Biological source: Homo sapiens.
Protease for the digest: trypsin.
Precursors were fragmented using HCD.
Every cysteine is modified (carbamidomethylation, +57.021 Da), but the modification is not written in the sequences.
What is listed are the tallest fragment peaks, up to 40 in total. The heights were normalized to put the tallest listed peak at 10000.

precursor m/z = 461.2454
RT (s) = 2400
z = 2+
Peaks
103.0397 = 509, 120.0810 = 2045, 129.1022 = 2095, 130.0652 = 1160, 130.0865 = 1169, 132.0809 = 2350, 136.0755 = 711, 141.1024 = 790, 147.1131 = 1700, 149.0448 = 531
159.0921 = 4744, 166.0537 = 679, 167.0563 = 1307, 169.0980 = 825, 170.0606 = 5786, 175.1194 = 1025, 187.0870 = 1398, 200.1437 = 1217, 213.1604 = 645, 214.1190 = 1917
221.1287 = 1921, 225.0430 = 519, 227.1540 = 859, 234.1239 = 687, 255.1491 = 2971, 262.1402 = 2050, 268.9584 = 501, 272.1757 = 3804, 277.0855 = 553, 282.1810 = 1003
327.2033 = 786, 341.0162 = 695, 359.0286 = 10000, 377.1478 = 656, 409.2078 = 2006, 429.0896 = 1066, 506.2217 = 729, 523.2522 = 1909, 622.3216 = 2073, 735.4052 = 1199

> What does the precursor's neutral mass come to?
Multiplying (m/z − 1.00728) by 2 gives a neutral mass of 920.476 Da.

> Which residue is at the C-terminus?
Lysine (K).

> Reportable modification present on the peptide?
No reportable modification.

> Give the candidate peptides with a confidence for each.
  WIVNFDK - almost certain, 99%

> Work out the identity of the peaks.
- 159.0921: imm W
- 272.1757: a2+
- 129.1022: y1-H2O+
- 622.3216: y5+
- 262.1402: y2+
- 120.0810: imm F
- 409.2078: y3+
- 523.2522: y4+
- 147.1131: y1+
- 735.4052: y6+
- 130.0865: y1-NH3+
- 327.2033: int(IVN)
- 506.2217: y4-NH3+
- 377.1478: int(NFD)

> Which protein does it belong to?
Cilia- and flagella-associated protein 47 (CFAP47, Q6ZTR5), residues 1781 to 1787.